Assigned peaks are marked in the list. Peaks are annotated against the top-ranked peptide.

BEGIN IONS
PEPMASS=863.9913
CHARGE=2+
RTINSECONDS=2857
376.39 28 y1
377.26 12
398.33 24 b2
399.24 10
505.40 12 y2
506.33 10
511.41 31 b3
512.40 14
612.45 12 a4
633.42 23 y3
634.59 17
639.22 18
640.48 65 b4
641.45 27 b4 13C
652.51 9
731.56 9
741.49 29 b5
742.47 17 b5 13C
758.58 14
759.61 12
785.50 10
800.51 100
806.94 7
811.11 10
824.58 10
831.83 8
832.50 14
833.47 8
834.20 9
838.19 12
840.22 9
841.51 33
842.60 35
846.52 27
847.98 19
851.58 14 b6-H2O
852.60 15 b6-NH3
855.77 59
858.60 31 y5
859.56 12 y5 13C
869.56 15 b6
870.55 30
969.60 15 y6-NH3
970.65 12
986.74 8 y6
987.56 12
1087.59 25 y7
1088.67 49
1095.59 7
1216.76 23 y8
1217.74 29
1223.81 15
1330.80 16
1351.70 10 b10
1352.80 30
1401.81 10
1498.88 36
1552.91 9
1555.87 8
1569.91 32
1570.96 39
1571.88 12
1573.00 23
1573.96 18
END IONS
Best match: [TMT6plex]-PALETQPQQEK[TMT6plex]
How sure: 99%
Also possible: -
Modified residues: a TMT 6/10/11-plex tag on the N-terminus and a TMT 6/10/11-plex tag on K11; Molecular formula: C70[13C]8H129N17[15N]2O24; Monoisotopic mass: 1725.9667 Da; Explained intensity: 33%; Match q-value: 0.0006; Taxon: Homo sapiens; Precursor neutral mass: 1725.968 Da; Residues whose order the peaks leave open: P1-A2, P7-Q8

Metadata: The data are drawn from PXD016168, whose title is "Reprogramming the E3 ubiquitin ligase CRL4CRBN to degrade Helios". The specimen is from Homo sapiens. Recorded for this sample: run type: fraction series; strain: Jurkat; material: cells; health: T-cell acute lymphoblastic leukemia cell line; time: 4 hours; tmt channels: vehicle (DMSO) x3, ALV1 1 µM, ALV2 1 µM; fraction: 19. Cleaved with trypsin. MS instrument: Orbitrap Fusion Lumos | fragmentation: CID. Expect fragment mass errors of up to 0.5 m/z.